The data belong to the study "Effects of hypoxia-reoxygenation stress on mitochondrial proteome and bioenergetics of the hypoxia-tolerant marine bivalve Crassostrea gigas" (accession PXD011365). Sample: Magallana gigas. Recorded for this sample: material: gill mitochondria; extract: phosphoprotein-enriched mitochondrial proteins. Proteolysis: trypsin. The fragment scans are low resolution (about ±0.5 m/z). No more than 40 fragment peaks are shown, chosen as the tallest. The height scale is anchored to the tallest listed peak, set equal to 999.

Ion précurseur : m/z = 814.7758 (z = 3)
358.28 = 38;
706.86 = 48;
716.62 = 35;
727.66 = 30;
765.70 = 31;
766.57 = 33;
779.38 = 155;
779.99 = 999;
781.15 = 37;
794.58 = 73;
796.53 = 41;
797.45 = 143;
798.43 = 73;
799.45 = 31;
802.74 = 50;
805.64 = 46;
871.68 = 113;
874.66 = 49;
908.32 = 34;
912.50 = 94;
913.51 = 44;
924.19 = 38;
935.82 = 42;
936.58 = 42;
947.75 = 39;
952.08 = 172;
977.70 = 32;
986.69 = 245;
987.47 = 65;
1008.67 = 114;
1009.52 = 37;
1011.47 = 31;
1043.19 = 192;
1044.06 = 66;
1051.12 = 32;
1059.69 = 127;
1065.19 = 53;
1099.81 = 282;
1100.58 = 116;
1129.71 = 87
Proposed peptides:
  MLLLTEGPHLYYVDPVNQVLK (prob. 90%)
Mods: none
Matched intensity: 38%
Backbone bonds with an ion: 8 of 20
Source protein: 3-phosphoinositide-dependent protein kinase 1 (A0A8W8MLZ2)
Location: 383-403
Neutral mass: 2441.306 Da
Peaks accounted for: 797.45 [y7], 912.50 [y8], 1011.47 [y9], 794.58 [y13++], 871.68 [y15++], 986.69 [y17++], 1043.19 [y18++], 1099.81 [y19++], 358.28 [b3], 716.62 [b12++], 779.38 [y7-H2O], 798.43 [y7 isotope], 913.51 [y8 isotope]